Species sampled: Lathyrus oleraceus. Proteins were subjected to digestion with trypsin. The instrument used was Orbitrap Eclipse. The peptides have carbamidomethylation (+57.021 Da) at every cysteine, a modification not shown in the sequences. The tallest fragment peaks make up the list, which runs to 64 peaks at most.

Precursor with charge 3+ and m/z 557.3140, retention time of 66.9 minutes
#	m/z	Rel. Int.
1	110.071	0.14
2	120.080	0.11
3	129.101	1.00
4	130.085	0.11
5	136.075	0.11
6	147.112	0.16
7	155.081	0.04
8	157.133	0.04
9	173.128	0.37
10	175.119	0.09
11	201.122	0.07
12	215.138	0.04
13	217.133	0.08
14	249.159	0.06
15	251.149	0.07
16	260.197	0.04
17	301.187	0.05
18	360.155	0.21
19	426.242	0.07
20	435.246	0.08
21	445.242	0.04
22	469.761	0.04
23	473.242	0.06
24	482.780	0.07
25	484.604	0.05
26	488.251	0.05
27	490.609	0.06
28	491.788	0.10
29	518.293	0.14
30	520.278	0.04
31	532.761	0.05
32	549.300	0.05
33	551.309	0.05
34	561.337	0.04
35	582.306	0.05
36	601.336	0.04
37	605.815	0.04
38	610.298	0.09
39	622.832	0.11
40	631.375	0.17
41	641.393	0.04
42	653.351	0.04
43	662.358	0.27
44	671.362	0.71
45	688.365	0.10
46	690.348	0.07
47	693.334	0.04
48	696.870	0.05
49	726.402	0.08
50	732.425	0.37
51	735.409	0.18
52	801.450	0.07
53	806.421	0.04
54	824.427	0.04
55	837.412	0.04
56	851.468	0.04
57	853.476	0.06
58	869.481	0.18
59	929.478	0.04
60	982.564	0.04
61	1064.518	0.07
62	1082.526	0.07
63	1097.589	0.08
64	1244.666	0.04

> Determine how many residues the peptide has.
It contains 15 residues.

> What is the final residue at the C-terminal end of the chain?
Residue: lysine (K).

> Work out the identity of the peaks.
110.071,imm. H
120.080,imm. F
129.101,y1-H2O
130.085,y1-NH3
147.112,y1
173.128,a2
201.122,b2
215.138,int. TI
251.149,int. LH
260.197,y2
360.155,int. PFD
426.242,y8-H2O++
435.246,y8++
469.761,b8++
473.242,int. PFDL
482.780,y9-H2O++
488.251,int. KPFD
490.609,y13+++
491.788,y9++
518.293,y5
520.278,b9++
549.300,y10++
551.309,precursor-H2O+++
610.298,int. PFDLH
622.832,y11++
631.375,y6
653.351,b12-H2O++
662.358,b12++
671.362,y12++
688.365,b6
696.870,b13-H2O++
726.402,y13-H2O++
732.425,y7
735.409,y13++
801.450,b7
851.468,y8-H2O
869.481,y8
982.564,y9
1097.589,y10
1244.666,y11

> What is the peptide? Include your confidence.
SLKPFDLHTIGNSIK (prob. 0.99)